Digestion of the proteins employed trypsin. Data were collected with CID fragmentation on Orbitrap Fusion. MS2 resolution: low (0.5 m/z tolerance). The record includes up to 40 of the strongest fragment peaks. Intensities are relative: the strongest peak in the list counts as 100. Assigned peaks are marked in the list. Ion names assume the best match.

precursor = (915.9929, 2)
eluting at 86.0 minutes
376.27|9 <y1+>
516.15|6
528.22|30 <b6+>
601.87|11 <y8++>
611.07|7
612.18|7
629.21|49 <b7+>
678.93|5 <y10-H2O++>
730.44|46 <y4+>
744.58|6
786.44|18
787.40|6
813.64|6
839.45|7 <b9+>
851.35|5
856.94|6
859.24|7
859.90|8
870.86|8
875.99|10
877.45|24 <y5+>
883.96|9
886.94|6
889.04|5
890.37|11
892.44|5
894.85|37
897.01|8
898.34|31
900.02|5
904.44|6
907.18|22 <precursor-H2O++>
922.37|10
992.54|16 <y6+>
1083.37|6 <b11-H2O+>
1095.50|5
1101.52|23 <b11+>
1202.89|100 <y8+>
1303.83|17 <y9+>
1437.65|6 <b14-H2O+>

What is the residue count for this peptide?
Number of residues: 15.

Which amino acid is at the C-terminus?
Lysine [K].

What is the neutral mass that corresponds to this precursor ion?
The neutral mass is 1829.971 Da, from (m/z − 1.00728) × 2.

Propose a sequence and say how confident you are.
1) (ac)-ATGANATPLDFPSK(ac)K(tmt) - very strong

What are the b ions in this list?
b6, b7, b9 and b11.

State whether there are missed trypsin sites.
Missed sites: 0.

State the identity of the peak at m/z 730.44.
Peak at m/z 730.44, assigned y4+: the last 4 residues (PSKK), charge 1+.